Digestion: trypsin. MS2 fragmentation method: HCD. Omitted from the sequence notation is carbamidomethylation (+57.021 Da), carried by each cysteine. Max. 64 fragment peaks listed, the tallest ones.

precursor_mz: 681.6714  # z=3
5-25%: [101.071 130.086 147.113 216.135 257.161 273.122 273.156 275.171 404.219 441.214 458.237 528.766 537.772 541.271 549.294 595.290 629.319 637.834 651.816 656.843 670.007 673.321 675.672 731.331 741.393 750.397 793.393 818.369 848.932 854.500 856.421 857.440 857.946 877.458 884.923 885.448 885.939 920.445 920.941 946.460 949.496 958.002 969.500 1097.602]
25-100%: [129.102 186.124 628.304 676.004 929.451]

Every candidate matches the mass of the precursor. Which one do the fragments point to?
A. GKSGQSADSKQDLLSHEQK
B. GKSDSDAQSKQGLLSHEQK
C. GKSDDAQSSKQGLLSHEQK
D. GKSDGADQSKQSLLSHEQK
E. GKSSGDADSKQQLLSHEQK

Choice A (GKSGQSADSKQDLLSHEQK). The number of matched b and y ions is 21 for A, 12 for B, 12 for C, 12 for D and 12 for E.

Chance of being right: 0.98
Ions assigned: [(101.071, "Imm-Q"), (129.102, "y1-H2O"), (130.086, "y1-NH3"), (147.113, "y1"), (186.124, "b2"), (216.135, "int. KS"), (257.161, "y2-H2O"), (273.122, "int. SGQ"), (273.156, "b3"), (275.171, "y2"), (404.219, "y3"), (441.214, "b5-NH3"), (458.237, "b5"), (528.766, "b11-H2O²⁺"), (537.772, "b11²⁺"), (541.271, "y4"), (628.304, "y5"), (651.816, "b13²⁺"), (656.843, "y11²⁺"), (675.672, "prec-H2O³⁺"), (676.004, "prec-NH3³⁺"), (731.331, "b8"), (741.393, "y6"), (793.393, "y14²⁺"), (818.369, "b9"), (857.440, "y15²⁺"), (857.946, "y15²⁺ isotope"), (884.923, "b17²⁺"), (885.939, "y16²⁺"), (920.445, "y17-H2O²⁺"), (920.941, "y17-NH3²⁺"), (929.451, "y17²⁺"), (946.460, "b10"), (969.500, "y8")]